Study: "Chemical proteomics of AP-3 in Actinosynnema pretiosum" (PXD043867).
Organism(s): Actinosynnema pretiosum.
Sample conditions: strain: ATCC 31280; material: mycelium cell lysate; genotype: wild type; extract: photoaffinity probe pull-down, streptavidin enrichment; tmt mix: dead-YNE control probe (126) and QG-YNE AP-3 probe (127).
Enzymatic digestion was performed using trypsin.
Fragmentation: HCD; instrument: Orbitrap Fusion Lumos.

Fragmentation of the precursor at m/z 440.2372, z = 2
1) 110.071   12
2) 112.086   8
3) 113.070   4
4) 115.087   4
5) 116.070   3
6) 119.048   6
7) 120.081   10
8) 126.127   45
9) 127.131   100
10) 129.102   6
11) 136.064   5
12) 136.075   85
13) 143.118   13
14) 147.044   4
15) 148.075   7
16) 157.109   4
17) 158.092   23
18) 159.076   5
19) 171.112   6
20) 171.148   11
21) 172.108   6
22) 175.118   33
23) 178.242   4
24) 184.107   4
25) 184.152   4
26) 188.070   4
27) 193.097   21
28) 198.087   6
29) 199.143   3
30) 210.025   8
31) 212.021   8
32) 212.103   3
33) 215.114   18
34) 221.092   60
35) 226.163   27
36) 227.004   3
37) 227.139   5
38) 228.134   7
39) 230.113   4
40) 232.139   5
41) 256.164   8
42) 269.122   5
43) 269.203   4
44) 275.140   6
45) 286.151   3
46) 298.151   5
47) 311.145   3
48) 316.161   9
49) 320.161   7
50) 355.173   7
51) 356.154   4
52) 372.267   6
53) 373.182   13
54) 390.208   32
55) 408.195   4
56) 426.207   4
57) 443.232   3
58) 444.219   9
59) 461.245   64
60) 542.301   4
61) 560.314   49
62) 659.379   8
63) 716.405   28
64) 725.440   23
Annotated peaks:
* 175.118 = y1
* 232.139 = y2
* 390.208 = y4
* 461.245 = y5
* 560.314 = y6
* 659.379 = y7
* 716.405 = y8
* 221.092 = b2
* 320.161 = b3
* 157.109 = y1-H2O
* 158.092 = y1-NH3
* 215.114 = y2-NH3
* 316.161 = y3-NH3
* 373.182 = y4-NH3
* 443.232 = y5-H2O
* 444.219 = y5-NH3
* 542.301 = y6-H2O
* 193.097 = a2
* 143.118 = internal VA-CO
* 159.076 = internal GT
* 171.112 = internal VA
* 171.148 = internal VV-CO
* 199.143 = internal VV
* 212.103 = internal AGT-H2O
* 228.134 = internal VAG
* 230.113 = internal AGT
* 256.164 = internal GVV
* 112.086 = Imm-R-NH3
* 136.075 = Imm-Y
Putative peptide: YGVVAGTGR (firm)
PTMs: none
Formula: C38H62N12O12
Calculated monoisotopic mass: 878.4610 Da
Precursor mass error: -1.3 ppm
Explained intensity: 60%
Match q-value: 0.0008
Measured neutral mass: 878.460 Da